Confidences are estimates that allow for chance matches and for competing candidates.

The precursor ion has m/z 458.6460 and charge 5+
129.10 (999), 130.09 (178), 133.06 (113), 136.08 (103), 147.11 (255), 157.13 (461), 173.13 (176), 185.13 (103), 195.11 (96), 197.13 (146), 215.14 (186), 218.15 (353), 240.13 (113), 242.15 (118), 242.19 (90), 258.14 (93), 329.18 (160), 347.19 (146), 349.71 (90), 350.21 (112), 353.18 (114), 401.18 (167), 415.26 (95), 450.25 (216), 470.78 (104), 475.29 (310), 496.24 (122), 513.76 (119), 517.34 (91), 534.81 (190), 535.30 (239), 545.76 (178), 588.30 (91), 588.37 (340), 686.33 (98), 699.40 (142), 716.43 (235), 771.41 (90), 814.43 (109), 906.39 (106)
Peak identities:
- y1 +K, 147.11
- y2 +A, 218.15
- y3 +E, 347.19
- y4 +K, 475.29
- y5 +L, 588.37
- y6 +Q, 716.43
- y7^2 +I, 415.26
- y13^3, 535.30
- b2 +AL, 185.13
- b6, 686.33
- b7 +K, 814.43
- b9^2 +M(ox)E, 545.76
- y1-18, 129.10
- y1-17, 130.09
- y3-18, 329.18
- y6-17, 699.40
- y6-18^2, 349.71
- y6-17^2, 350.21
- y8-18^2, 470.78
- y9-18^2, 534.81
- a2, 157.13
- internal EK-18, 240.13
- internal LQ, 242.15
- internal LK, 242.19
- internal EK, 258.14
Proposed peptide: ALKDEEKM(ox)ELQEIQLKEAK (confidence 99%)
Modified residues: oxidation on M8 | Molecular formula: C98H169N25O35S | Precursor mass error: +0.1 ppm | Explained intensity: 73% | Backbone bonds with an ion: 11 of 18 | From protein: Tropomyosin alpha-3 chain (TPM3, P06753) | Protein's organism: Homo sapiens

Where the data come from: Taxon: Homo sapiens. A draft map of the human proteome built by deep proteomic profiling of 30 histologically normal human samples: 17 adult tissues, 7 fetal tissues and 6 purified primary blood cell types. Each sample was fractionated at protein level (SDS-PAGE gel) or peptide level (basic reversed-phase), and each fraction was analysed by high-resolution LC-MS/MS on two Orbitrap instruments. Conditions of this sample: clinical group: histologically normal; time: fetal; material: ovary; extract: basic reversed-phase peptide fractionation; method: basic reversed-phase fractionation, LTQ Orbitrap Elite; fraction: 15. Proteins were cut into peptides with trypsin. The fragmentation method was HCD.